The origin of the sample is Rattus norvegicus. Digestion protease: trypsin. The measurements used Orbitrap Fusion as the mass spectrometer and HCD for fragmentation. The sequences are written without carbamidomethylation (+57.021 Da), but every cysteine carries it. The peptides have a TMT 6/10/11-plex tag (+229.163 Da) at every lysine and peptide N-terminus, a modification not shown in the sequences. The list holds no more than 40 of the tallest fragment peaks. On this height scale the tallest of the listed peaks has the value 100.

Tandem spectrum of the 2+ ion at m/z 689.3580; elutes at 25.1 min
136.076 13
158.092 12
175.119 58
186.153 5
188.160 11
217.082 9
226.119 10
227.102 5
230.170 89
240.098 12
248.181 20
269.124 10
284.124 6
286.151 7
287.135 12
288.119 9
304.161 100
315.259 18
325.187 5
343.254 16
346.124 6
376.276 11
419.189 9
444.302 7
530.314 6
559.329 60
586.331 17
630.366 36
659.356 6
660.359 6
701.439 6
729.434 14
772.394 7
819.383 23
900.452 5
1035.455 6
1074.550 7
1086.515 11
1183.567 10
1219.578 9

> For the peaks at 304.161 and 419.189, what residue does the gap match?
The step is 115.028; aspartate (D) has residue mass 115.027 and matches it.

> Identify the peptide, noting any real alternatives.
LTDAVTEDER (confidence 99%)

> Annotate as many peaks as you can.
{"175.12": "y(1)", "304.16": "y(2)", "419.19": "y(3)", "819.38": "y(7)", "1035.46": "y(9)", "343.25": "b(1)", "444.30": "b(2)", "559.33": "b(3)", "630.37": "b(4)", "729.43": "b(5)", "1074.55": "b(8)", "158.09": "y(1)-NH3", "286.15": "y(2)-H2O", "287.14": "y(2)-NH3", "315.26": "a(1)", "701.44": "a(5)", "217.08": "TD internal", "288.12": "TDA internal", "346.12": "TED internal", "230.17": "tag ion"}

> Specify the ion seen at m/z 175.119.
m/z 175.119 is labelled y(1), which refers to the last residue (R), charge 1+.

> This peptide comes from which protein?
Thyroid hormone receptor interactor 11 (Trip11, A0A8I5ZKA2), residues 365 to 374 (shared; other genes: 1).

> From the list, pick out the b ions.
b1, b2, b3, b4, b5 and b8.

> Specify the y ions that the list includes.
y1, y2, y3, y7 and y9.